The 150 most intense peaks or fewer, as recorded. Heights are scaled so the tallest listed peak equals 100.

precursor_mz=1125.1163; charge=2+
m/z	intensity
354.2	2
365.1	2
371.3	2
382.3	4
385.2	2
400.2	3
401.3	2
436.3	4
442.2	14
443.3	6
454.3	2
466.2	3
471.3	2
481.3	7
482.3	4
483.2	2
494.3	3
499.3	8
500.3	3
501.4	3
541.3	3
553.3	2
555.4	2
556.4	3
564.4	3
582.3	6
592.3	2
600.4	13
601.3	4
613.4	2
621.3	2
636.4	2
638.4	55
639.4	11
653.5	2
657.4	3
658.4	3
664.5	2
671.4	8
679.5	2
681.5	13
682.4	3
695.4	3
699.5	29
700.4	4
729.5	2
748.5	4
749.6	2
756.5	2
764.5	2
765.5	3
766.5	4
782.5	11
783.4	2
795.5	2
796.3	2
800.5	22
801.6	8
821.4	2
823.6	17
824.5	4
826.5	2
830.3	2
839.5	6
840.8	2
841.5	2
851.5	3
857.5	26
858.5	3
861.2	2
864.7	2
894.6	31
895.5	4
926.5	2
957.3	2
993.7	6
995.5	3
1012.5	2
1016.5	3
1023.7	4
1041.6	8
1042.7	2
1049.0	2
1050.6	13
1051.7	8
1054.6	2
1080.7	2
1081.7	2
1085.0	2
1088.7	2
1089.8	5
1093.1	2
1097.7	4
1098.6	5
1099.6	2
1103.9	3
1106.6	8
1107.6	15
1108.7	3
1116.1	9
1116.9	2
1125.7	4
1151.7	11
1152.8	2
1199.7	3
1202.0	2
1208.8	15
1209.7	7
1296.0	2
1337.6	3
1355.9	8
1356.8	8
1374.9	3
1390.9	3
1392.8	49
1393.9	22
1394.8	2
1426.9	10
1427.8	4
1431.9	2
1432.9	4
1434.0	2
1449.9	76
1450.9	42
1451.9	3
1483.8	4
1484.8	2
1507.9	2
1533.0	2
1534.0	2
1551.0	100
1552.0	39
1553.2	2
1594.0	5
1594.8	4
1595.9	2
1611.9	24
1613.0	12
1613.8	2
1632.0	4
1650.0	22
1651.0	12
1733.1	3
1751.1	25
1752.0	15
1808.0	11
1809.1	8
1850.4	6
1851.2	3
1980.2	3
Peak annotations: 442.2 -> y4, 638.4 -> y6, 766.5 -> y7, 823.6 -> y8, 894.6 -> y9, 993.7 -> y10, 1050.6 -> y11, 1151.7 -> y12, 1208.8 -> y13, 1392.8 -> y15, 1449.9 -> y16, 1551.0 -> y17, 1650.0 -> y18, 1751.1 -> y19, 400.2 -> b4, 499.3 -> b5, 600.4 -> b6, 699.5 -> b7, 800.5 -> b8, 857.5 -> b9, 1041.6 -> b11, 1098.6 -> b12, 1199.7 -> b13, 1355.9 -> b15, 1426.9 -> b16, 1483.8 -> b17, 1611.9 -> b18, 1808.0 -> b20, 1432.9 -> y16-NH3, 1533.0 -> y17-H2O, 1632.0 -> y18-H2O, 382.3 -> b4-H2O, 481.3 -> b5-H2O, 582.3 -> b6-H2O, 681.5 -> b7-H2O, 782.5 -> b8-H2O, 839.5 -> b9-H2O, 1023.7 -> b11-H2O, 1081.7 -> b12-NH3, 471.3 -> a5, 671.4 -> a7, 1116.1 -> prec-H2O++, 500.3 -> b5 isotope, 601.3 -> b6 isotope, 639.4 -> y6 isotope, 700.4 -> b7 isotope, 783.4 -> b8-H2O isotope, 801.6 -> b8 isotope, 824.5 -> y8 isotope, 858.5 -> b9 isotope, 895.5 -> y9 isotope, 1042.7 -> b11 isotope, 1051.7 -> y11 isotope, 1099.6 -> b12 isotope, 1152.8 -> y12 isotope, 1209.7 -> y13 isotope, 1356.8 -> b15 isotope, 1393.9 -> y15 isotope, 1427.8 -> b16 isotope, 1434.0 -> y16-NH3 isotope, 1450.9 -> y16 isotope, 1484.8 -> b17 isotope, 1534.0 -> y17-H2O isotope, 1552.0 -> y17 isotope, 1613.0 -> b18 isotope, 1651.0 -> y18 isotope, 1752.0 -> y19 isotope, 1809.1 -> b20 isotope
Suggested sequence: KAAEVTVTGPSGTGVAGQPVGPIR
Confidence in the match: 0.99
PTMs: none; Calculated monoisotopic mass: 2248.2175 Da; Error: +0.2 ppm; Share of listed intensity explained: 80%; Bonds covered: 15 of 23; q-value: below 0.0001; Observed mass: 2248.218 Da

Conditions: The sample comes from Cutibacterium granulosum DSM 20700. Protein digestion was performed with trypsin. For these measurements the instrument was Orbitrap Fusion Lumos and fragmentation was done by CID. Expect fragment mass errors of up to 0.5 m/z.